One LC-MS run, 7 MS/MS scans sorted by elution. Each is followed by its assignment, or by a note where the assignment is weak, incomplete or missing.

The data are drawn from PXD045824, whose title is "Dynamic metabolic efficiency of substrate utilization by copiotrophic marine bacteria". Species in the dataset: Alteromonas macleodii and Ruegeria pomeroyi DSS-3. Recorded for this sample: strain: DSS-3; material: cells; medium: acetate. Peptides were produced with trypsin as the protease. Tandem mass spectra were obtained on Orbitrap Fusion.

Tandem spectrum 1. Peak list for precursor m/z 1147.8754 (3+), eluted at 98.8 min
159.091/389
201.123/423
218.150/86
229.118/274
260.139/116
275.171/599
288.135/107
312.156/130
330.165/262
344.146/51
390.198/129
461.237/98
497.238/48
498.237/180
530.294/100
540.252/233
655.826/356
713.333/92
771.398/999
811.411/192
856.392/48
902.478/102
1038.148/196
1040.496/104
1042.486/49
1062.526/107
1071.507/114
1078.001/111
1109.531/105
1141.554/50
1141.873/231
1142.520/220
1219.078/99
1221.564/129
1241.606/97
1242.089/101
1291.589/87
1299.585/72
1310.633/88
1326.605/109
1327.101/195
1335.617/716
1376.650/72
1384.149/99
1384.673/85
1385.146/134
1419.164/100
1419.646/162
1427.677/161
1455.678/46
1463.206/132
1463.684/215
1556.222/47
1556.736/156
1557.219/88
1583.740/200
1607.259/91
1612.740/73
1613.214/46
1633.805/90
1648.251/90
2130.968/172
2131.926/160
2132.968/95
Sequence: DITWASGLDENGRPIFNEDNRPGDPAAAADGAK with an M+1 precursor
Estimated probability: 90%
Alternatives: n/a
Modified residues: none | Source protein: Quinoprotein ethanol dehydrogenase (SPO1508, Q5LTA6) | Precursor neutral mass: 3440.604 Da (M+1 peak) | Order not fixed by the main ion series: D1-I2, S6-D9, E10-E18, N20-R21, P22-D24, A32-K33
Peak labels:
159.091/389 [W immonium]
201.123/423 [a(2)+]
218.150/86 [y(2)+]
229.118/274 [b(2)+]
260.139/116 [TW-CO internal]
275.171/599 [y(3)+]
288.135/107 [TW internal]
312.156/130 [b(3)-H2O+]
330.165/262 [b(3)+]
344.146/51 [n/a]
390.198/129 [y(4)+]
461.237/98 [y(5)+]
497.238/48 [PAAAAD internal]
498.237/180 [b(4)-H2O+]
530.294/100 [n/a]
540.252/233 [n/a]
655.826/356 [y(14)++]
713.333/92 [y(15)++]
771.398/999 [y(9)+]
811.411/192 [n/a]
856.392/48 [n/a]
902.478/102 [n/a]
1038.148/196 [n/a]
1040.496/104 [y(12)+]
1042.486/49 [n/a]
1062.526/107 [n/a]
1071.507/114 [y(31)+++]
1078.001/111 [n/a]
1109.531/105 [n/a]
1141.554/50 [p-H2O+++]
1141.873/231 [p-NH3+++]
1142.520/220 [n/a]
1219.078/99 [n/a]
1221.564/129 [n/a]
1241.606/97 [y(24)++]
1242.089/101 [n/a]
1291.589/87 [n/a]
1299.585/72 [n/a]
1310.633/88 [y(14)+]
1326.605/109 [b(24)-H2O++]
1327.101/195 [b(24)-NH3++]
1335.617/716 [b(24)++]
1376.650/72 [n/a]
1384.149/99 [b(25)++]
1384.673/85 [n/a]
1385.146/134 [n/a]
1419.164/100 [y(28)-NH3++]
1419.646/162 [b(26)++]
1427.677/161 [y(28)++]
1455.678/46 [n/a]
1463.206/132 [y(29)++]
1463.684/215 [n/a]
1556.222/47 [y(30)++]
1556.736/156 [y(30)++ isotope]
1557.219/88 [n/a]
1583.740/200 [b(30)++]
1607.259/91 [n/a]
1612.740/73 [n/a]
1613.214/46 [n/a]
1633.805/90 [n/a]
1648.251/90 [n/a]
2130.968/172 [b(19)+]
2131.926/160 [n/a]
2132.968/95 [n/a]

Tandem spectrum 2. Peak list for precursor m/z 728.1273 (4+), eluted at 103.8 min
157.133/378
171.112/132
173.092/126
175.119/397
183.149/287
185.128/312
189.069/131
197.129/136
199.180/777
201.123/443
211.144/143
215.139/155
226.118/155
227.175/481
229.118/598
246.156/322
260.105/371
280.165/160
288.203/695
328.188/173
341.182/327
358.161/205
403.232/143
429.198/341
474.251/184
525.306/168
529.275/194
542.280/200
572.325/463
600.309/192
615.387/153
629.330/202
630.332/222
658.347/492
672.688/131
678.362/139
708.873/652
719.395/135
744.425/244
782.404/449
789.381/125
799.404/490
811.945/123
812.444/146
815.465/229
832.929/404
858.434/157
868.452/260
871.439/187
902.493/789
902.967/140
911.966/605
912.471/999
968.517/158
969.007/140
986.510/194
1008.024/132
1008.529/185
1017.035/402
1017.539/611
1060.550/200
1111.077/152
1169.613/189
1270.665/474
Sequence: LIMGAMATSPISATFTGDASLNKRPMAR with an M+1 precursor
Estimated probability: 99%
Alternatives: n/a
Modified residues: none | Source protein: 3-phosphoshikimate 1-carboxyvinyltransferase (aroA, Q5LLK7) | Precursor neutral mass: 2908.480 Da (M+1 peak) | Order not fixed by the main ion series: M3-A7, G17-D18, A19-R24, P25-M26
Peak labels:
157.133/378 [n/a]
171.112/132 [n/a]
173.092/126 [AT internal]
175.119/397 [y(1)+]
183.149/287 [PI-CO internal]
185.128/312 [n/a]
189.069/131 [MG internal]
197.129/136 [n/a]
199.180/777 [a(2)+]
201.123/443 [IS internal]
211.144/143 [PI internal]
215.139/155 [n/a]
226.118/155 [n/a]
227.175/481 [b(2)+]
229.118/598 [y(4)-NH3++]
246.156/322 [y(2)+]
260.105/371 [MGA internal]
280.165/160 [n/a]
288.203/695 [n/a]
328.188/173 [n/a]
341.182/327 [n/a]
358.161/205 [n/a]
403.232/143 [n/a]
429.198/341 [n/a]
474.251/184 [y(4)+]
525.306/168 [n/a]
529.275/194 [n/a]
542.280/200 [n/a]
572.325/463 [y(10)++]
600.309/192 [n/a]
615.387/153 [n/a]
629.330/202 [n/a]
630.332/222 [n/a]
658.347/492 [y(12)++]
672.688/131 [n/a]
678.362/139 [y(19)+++]
708.873/652 [y(13)++]
719.395/135 [n/a]
744.425/244 [n/a]
782.404/449 [y(14)++]
789.381/125 [n/a]
799.404/490 [n/a]
811.945/123 [n/a]
812.444/146 [n/a]
815.465/229 [n/a]
832.929/404 [y(15)++]
858.434/157 [n/a]
868.452/260 [y(16)++]
871.439/187 [n/a]
902.493/789 [n/a]
902.967/140 [y(17)-H2O++]
911.966/605 [y(17)++]
912.471/999 [y(17)++ isotope]
968.517/158 [y(18)++]
969.007/140 [n/a]
986.510/194 [n/a]
1008.024/132 [y(19)-H2O++]
1008.529/185 [y(19)-NH3++]
1017.035/402 [y(19)++]
1017.539/611 [y(19)++ isotope]
1060.550/200 [y(20)++]
1111.077/152 [y(21)++]
1169.613/189 [n/a]
1270.665/474 [n/a]

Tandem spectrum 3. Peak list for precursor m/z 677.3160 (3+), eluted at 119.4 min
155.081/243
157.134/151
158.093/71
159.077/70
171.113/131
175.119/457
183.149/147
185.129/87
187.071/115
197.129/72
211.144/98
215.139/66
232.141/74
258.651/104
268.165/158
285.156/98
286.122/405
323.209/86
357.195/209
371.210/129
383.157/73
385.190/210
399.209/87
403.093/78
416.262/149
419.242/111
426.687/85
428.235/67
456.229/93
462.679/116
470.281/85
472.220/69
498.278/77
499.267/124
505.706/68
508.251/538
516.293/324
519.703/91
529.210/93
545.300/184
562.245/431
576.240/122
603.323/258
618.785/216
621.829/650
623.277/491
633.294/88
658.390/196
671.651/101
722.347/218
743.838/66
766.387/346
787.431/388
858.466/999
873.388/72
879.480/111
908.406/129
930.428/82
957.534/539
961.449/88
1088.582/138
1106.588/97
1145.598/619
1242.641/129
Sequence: GLNAQWTDGGLLYSPPFR and a calcium ion in place of two protons (+37.947 Da), position not fixed by the fragments
Estimated probability: 90%
Alternatives: n/a
Source protein: Glutamate/glutamine/aspartate/asparagine ABC transporter, periplasmic substrate-binding protein (SPO0519, Q5LW24) | Precursor neutral mass: 2028.926 Da
Peak labels:
155.081/243 [n/a]
157.134/151 [n/a]
158.093/71 [y(1)-NH3+]
159.077/70 [n/a]
171.113/131 [b(2)+]
175.119/457 [y(1)+]
183.149/147 [n/a]
185.129/87 [n/a]
187.071/115 [n/a]
197.129/72 [n/a]
211.144/98 [n/a]
215.139/66 [n/a]
232.141/74 [n/a]
258.651/104 [y(4)++]
268.165/158 [n/a]
285.156/98 [b(3)+]
286.122/405 [n/a]
323.209/86 [n/a]
357.195/209 [n/a]
371.210/129 [n/a]
383.157/73 [n/a]
385.190/210 [n/a]
399.209/87 [n/a]
403.093/78 [n/a]
416.262/149 [n/a]
419.242/111 [y(3)+]
426.687/85 [n/a]
428.235/67 [n/a]
456.229/93 [n/a]
462.679/116 [n/a]
470.281/85 [n/a]
472.220/69 [n/a]
498.278/77 [y(4)-H2O+]
499.267/124 [y(4)-NH3+]
505.706/68 [n/a]
508.251/538 [n/a]
516.293/324 [y(4)+]
519.703/91 [n/a]
529.210/93 [n/a]
545.300/184 [y(10)-NH3++]
562.245/431 [n/a]
576.240/122 [n/a]
603.323/258 [y(5)+]
618.785/216 [n/a]
621.829/650 [n/a]
623.277/491 [n/a]
633.294/88 [n/a]
658.390/196 [n/a]
671.651/101 [p-NH3+++]
722.347/218 [n/a]
743.838/66 [n/a]
766.387/346 [y(6)+]
787.431/388 [n/a]
858.466/999 [n/a]
873.388/72 [y(15)++]
879.480/111 [y(7)+]
908.406/129 [n/a]
930.428/82 [y(16)++]
957.534/539 [n/a]
961.449/88 [n/a]
1088.582/138 [y(10)-H2O+]
1106.588/97 [y(10)+]
1145.598/619 [n/a]
1242.641/129 [n/a]

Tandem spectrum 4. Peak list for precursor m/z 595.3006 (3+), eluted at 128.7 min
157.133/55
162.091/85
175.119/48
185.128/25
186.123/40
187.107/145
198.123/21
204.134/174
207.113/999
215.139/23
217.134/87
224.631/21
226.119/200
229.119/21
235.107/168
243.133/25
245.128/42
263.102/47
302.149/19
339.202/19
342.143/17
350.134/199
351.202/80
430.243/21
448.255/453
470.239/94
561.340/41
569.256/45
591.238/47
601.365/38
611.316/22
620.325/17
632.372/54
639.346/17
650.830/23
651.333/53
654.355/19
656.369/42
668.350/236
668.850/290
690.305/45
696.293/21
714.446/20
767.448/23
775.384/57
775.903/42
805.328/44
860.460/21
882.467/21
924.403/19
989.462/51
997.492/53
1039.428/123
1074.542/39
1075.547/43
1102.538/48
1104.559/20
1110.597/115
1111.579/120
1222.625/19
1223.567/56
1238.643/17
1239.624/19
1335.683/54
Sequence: SFDVPQIDDLAIPFGK + a sodium ion in place of a proton (+21.982 Da) (site open)
Estimated probability: 90%
Alternatives: n/a
Source protein: Pyruvate dehydrogenase E1 component subunit beta (pdhB, Q5LR88) | Precursor neutral mass: 1782.880 Da
Peak labels:
157.133/55 [LA-CO internal]
162.091/85 [n/a]
175.119/48 [n/a]
185.128/25 [LA internal]
186.123/40 [y(2)-H2O+]
187.107/145 [y(2)-NH3+]
198.123/21 [PQ-CO internal]
204.134/174 [y(2)+]
207.113/999 [a(2)+]
215.139/23 [n/a]
217.134/87 [PF-CO internal]
224.631/21 [y(4)++]
226.119/200 [PQ internal]
229.119/21 [ID internal]
235.107/168 [b(2)+]
243.133/25 [n/a]
245.128/42 [PF internal]
263.102/47 [FD internal]
302.149/19 [PFG internal]
339.202/19 [PQI internal]
342.143/17 [n/a]
350.134/199 [b(3)+]
351.202/80 [y(3)+]
430.243/21 [y(4)-H2O+]
448.255/453 [y(4)+]
470.239/94 [n/a]
561.340/41 [y(5)+]
569.256/45 [n/a]
591.238/47 [PQIDD(na) internal]
601.365/38 [n/a]
611.316/22 [y(11)-NH3++]
620.325/17 [n/a]
632.372/54 [y(6)+]
639.346/17 [n/a]
650.830/23 [n/a]
651.333/53 [n/a]
654.355/19 [n/a]
656.369/42 [n/a]
668.350/236 [y(12)++]
668.850/290 [y(12)++ isotope]
690.305/45 [n/a]
696.293/21 [n/a]
714.446/20 [n/a]
767.448/23 [n/a]
775.384/57 [y(14)++]
775.903/42 [n/a]
805.328/44 [n/a]
860.460/21 [n/a]
882.467/21 [y(8)+]
924.403/19 [n/a]
989.462/51 [n/a]
997.492/53 [y(9)+]
1039.428/123 [b(9)+]
1074.542/39 [n/a]
1075.547/43 [n/a]
1102.538/48 [n/a]
1104.559/20 [n/a]
1110.597/115 [n/a]
1111.579/120 [n/a]
1222.625/19 [n/a]
1223.567/56 [b(11)+]
1238.643/17 [y(11)+]
1239.624/19 [n/a]
1335.683/54 [y(12)+]

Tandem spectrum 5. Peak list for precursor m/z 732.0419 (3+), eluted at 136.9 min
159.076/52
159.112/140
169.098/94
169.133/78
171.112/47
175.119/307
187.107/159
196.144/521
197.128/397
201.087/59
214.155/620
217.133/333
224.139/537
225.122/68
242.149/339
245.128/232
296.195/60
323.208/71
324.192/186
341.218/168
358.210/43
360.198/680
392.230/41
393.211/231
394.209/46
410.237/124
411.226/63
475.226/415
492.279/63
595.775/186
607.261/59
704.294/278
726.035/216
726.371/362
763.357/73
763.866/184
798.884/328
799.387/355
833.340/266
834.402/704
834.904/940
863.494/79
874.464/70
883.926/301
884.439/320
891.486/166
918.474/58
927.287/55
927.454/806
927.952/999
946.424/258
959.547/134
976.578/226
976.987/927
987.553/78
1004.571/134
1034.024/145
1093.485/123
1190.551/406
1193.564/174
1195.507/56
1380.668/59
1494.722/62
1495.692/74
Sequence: not identified
Precursor neutral mass: 2193.104 Da

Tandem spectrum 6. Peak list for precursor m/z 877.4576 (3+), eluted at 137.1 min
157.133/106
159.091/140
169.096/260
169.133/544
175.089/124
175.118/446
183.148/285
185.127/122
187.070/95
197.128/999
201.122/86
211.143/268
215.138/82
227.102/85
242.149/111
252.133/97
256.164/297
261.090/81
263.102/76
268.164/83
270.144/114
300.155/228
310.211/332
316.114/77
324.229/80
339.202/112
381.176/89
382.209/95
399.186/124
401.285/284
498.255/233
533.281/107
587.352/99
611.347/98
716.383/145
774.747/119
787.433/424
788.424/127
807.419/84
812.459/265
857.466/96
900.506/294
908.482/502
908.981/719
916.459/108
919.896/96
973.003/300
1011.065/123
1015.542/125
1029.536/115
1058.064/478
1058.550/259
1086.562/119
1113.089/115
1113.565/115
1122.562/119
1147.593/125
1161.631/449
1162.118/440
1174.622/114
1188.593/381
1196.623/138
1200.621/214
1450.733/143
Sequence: AAIMEGLEPGGVAVLNADIAEADILR, carrying a sodium ion in place of a proton (+21.982 Da) at an undetermined site
Estimated probability: 90%
Alternatives: n/a
Source protein: UDP-N-acetylmuramoyl-tripeptide--D-alanyl-D-alanine ligase (murF, Q5LU75) | Precursor neutral mass: 2629.351 Da
Peak labels:
157.133/106 [n/a]
159.091/140 [n/a]
169.096/260 [n/a]
169.133/544 [n/a]
175.089/124 [n/a]
175.118/446 [y(1)+]
183.148/285 [n/a]
185.127/122 [n/a]
187.070/95 [n/a]
197.128/999 [n/a]
201.122/86 [n/a]
211.143/268 [n/a]
215.138/82 [n/a]
227.102/85 [n/a]
242.149/111 [n/a]
252.133/97 [n/a]
256.164/297 [b(3)+]
261.090/81 [n/a]
263.102/76 [n/a]
268.164/83 [n/a]
270.144/114 [n/a]
300.155/228 [EGL internal]
310.211/332 [n/a]
316.114/77 [EAD internal]
324.229/80 [n/a]
339.202/112 [n/a]
381.176/89 [n/a]
382.209/95 [PGGVA internal]
399.186/124 [n/a]
401.285/284 [y(3)+]
498.255/233 [n/a]
533.281/107 [n/a]
587.352/99 [y(5)+]
611.347/98 [n/a]
716.383/145 [y(6)+]
774.747/119 [n/a]
787.433/424 [y(7)+]
788.424/127 [n/a]
807.419/84 [n/a]
812.459/265 [n/a]
857.466/96 [n/a]
900.506/294 [y(8)+]
908.482/502 [n/a]
908.981/719 [n/a]
916.459/108 [n/a]
919.896/96 [n/a]
973.003/300 [y(19)++]
1011.065/123 [n/a]
1015.542/125 [y(9)+]
1029.536/115 [y(20)++]
1058.064/478 [y(21)++]
1058.550/259 [n/a]
1086.562/119 [y(10)+]
1113.089/115 [n/a]
1113.565/115 [y(22)-H2O++]
1122.562/119 [y(22)++]
1147.593/125 [n/a]
1161.631/449 [n/a]
1162.118/440 [n/a]
1174.622/114 [n/a]
1188.593/381 [n/a]
1196.623/138 [n/a]
1200.621/214 [y(11)+]
1450.733/143 [n/a]

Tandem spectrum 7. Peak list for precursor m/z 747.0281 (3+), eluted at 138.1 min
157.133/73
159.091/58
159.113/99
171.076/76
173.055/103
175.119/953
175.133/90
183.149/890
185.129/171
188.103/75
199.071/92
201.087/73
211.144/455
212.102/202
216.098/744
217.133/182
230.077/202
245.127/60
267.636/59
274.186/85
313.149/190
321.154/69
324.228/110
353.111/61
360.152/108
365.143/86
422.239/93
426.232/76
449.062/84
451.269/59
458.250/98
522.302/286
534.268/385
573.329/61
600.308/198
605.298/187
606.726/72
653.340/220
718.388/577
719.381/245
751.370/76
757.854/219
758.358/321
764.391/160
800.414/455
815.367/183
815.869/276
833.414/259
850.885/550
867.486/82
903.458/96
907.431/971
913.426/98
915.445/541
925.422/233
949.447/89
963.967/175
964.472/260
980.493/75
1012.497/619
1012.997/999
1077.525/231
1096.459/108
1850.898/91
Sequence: TNPILADWQTPFDIAPFDR plus a sodium ion in place of a proton (+21.982 Da), site not determined
Estimated probability: 90%
Alternatives: n/a
Source protein: Peptidyl-dipeptidase, putative (SPO0414, Q5LWC8) | Precursor neutral mass: 2238.062 Da
Peak labels:
157.133/73 [LA-CO internal]
159.091/58 [W immonium]
159.113/99 [n/a]
171.076/76 [n/a]
173.055/103 [n/a]
175.119/953 [y(1)+]
175.133/90 [n/a]
183.149/890 [PI-CO internal]
185.129/171 [LA internal]
188.103/75 [a(2)+]
199.071/92 [b(2)-NH3+]
201.087/73 [n/a]
211.144/455 [PI internal]
212.102/202 [NP internal]
216.098/744 [b(2)+]
217.133/182 [PF-CO internal]
230.077/202 [n/a]
245.127/60 [PF internal]
267.636/59 [y(4)++]
274.186/85 [n/a]
313.149/190 [b(3)+]
321.154/69 [n/a]
324.228/110 [PIL internal]
353.111/61 [n/a]
360.152/108 [PFD internal]
365.143/86 [n/a]
422.239/93 [n/a]
426.232/76 [b(4)+]
449.062/84 [n/a]
451.269/59 [n/a]
458.250/98 [n/a]
522.302/286 [n/a]
534.268/385 [y(4)+]
573.329/61 [n/a]
600.308/198 [n/a]
605.298/187 [y(5)+]
606.726/72 [n/a]
653.340/220 [n/a]
718.388/577 [y(6)+]
719.381/245 [n/a]
751.370/76 [n/a]
757.854/219 [n/a]
758.358/321 [n/a]
764.391/160 [n/a]
800.414/455 [n/a]
815.367/183 [y(13)++]
815.869/276 [y(13)++ isotope]
833.414/259 [y(7)+]
850.885/550 [y(14)++]
867.486/82 [n/a]
903.458/96 [n/a]
907.431/971 [y(15)++]
913.426/98 [n/a]
915.445/541 [b(8)-H2O+]
925.422/233 [n/a]
949.447/89 [n/a]
963.967/175 [y(16)++]
964.472/260 [y(16)++ isotope]
980.493/75 [y(8)+]
1012.497/619 [y(17)++]
1012.997/999 [y(17)++ isotope]
1077.525/231 [y(9)+]
1096.459/108 [n/a]
1850.898/91 [n/a]